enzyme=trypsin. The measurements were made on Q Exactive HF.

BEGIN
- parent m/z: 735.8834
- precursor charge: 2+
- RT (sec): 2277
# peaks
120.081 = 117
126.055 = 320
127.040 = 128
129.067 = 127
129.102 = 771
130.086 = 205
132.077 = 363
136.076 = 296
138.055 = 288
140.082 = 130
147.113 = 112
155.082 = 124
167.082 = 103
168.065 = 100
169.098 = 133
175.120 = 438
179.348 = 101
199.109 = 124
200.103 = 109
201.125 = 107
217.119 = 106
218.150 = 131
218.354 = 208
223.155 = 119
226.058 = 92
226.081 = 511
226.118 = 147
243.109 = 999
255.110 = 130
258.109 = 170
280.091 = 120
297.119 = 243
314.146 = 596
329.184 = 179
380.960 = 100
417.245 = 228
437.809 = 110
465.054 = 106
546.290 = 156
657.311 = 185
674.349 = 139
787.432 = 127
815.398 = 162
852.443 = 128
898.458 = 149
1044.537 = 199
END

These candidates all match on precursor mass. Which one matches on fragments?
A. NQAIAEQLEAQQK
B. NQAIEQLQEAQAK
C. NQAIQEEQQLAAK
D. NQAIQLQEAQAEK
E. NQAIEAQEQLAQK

Option B, NQAIEQLQEAQAK. b and y ion matches: 4 for A, 9 for B, 6 for C, 5 for D and 4 for E.

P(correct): 99%
Ions assigned: 243.109 (b2) | 129.102 (y1-H2O) | 314.146 (b3) | 226.081 (b2-NH3) | 297.119 (b3-NH3) | 417.245 (y4) | 130.086 (y1-NH3) | 1044.537 (y9) | 329.184 (y3-NH3) | 258.109 (internal EQ) | 546.290 (y5) | 898.458 (y8-NH3) | 674.349 (y6) | 218.150 (y2) | 787.432 (y7) | 147.113 (y1) | 200.103 (internal QA) | 201.125 (y2-NH3)